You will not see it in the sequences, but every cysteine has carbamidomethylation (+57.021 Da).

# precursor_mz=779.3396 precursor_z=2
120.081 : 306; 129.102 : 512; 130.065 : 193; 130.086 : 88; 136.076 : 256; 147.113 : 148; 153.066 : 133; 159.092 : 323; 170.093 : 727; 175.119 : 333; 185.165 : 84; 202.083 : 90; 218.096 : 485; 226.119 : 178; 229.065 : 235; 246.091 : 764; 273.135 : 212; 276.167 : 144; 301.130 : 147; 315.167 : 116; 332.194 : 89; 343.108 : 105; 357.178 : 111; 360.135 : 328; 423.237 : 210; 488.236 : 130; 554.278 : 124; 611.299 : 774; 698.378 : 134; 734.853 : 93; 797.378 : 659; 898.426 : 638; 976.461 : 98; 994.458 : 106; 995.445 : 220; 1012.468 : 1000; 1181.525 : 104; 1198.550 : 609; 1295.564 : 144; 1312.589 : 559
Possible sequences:
* NMNWNTWGMFTR (confidence 99%)
Modifications: none
Chemical formula: C69H96N20O18S2
Monoisotopic mass: 1556.6653 Da
Error: -0.4 ppm
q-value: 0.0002
Protein match: alpha-glucosidase (SI, A0A8V0X7U5)
Organism: Gallus gallus
Neutral mass: 1556.665 Da
Stretches of unproven order: N1-M2
Fragment assignments:
120.081 : 306 (imm. F); 129.102 : 512 (unassigned); 130.065 : 193 (unassigned); 130.086 : 88 (unassigned); 136.076 : 256 (unassigned); 147.113 : 148 (unassigned); 153.066 : 133 (unassigned); 159.092 : 323 (imm. W); 170.093 : 727 (unassigned); 175.119 : 333 (y1); 185.165 : 84 (unassigned); 202.083 : 90 (unassigned); 218.096 : 485 (a2); 226.119 : 178 (unassigned); 229.065 : 235 (b2-NH3); 246.091 : 764 (b2); 273.135 : 212 (internal NW-CO); 276.167 : 144 (y2); 301.130 : 147 (internal NW); 315.167 : 116 (unassigned); 332.194 : 89 (unassigned); 343.108 : 105 (b3-NH3); 357.178 : 111 (unassigned); 360.135 : 328 (b3); 423.237 : 210 (y3); 488.236 : 130 (unassigned); 554.278 : 124 (y4); 611.299 : 774 (y5); 698.378 : 134 (unassigned); 734.853 : 93 (unassigned); 797.378 : 659 (y6); 898.426 : 638 (y7); 976.461 : 98 (unassigned); 994.458 : 106 (y8-H2O); 995.445 : 220 (y8-NH3); 1012.468 : 1000 (y8); 1181.525 : 104 (y9-NH3); 1198.550 : 609 (y9); 1295.564 : 144 (y10-NH3); 1312.589 : 559 (y10)

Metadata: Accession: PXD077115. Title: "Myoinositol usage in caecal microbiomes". The sample derives from Gallus gallus. Sample details: material: enrichment culture cell pellet from caecal digesta; treatment: 13C-labelled myo-inositol, 1 mM; dose: 1 mM; time: 8 hour incubation; medium: anaerobic minimal medium, 39 °C. The protease here was trypsin. Fragmentation was carried out by HCD, with Q Exactive HF as the instrument.